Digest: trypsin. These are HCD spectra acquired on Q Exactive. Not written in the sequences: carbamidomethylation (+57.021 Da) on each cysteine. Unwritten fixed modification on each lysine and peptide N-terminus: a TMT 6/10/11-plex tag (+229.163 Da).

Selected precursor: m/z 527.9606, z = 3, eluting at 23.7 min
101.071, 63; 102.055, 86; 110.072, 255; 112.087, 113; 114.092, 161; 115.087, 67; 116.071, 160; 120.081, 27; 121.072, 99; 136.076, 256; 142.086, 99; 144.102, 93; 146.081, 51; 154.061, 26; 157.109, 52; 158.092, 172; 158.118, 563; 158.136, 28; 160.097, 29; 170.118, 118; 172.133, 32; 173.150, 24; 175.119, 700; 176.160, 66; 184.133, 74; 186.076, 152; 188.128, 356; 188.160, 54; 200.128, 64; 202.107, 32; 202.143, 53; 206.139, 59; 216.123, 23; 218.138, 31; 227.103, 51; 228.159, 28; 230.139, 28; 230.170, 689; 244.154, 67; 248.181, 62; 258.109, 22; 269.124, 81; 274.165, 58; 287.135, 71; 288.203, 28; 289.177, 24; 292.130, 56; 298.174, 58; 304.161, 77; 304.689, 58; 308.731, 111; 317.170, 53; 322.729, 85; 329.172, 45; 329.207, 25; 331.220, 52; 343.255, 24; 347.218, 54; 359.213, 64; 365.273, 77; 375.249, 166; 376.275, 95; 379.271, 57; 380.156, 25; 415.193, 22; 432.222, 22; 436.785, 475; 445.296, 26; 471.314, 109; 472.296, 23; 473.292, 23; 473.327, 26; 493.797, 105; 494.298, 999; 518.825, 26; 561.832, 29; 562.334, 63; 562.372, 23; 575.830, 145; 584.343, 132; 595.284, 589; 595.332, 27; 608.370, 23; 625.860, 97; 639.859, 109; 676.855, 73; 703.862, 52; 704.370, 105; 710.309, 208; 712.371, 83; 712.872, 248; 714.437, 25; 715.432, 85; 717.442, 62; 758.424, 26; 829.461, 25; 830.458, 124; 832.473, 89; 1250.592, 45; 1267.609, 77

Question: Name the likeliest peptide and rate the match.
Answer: GKLDDYQER 99%

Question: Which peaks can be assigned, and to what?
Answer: 101.071 immonium Q, 102.055 immonium E, 112.087 immonium R-NH3, 136.076 immonium Y, 157.109 y1-H2O, 158.092 y1-NH3, 175.119 y1, 230.170 tag ion, 287.135 y2-NH3, 304.161 y2, 322.729 b2²⁺, 379.271 b3²⁺, 415.193 y3-NH3, 432.222 y3, 436.785 b4²⁺, 494.298 b5²⁺, 575.830 b6²⁺, 595.284 y4, 639.859 b7²⁺, 710.309 y5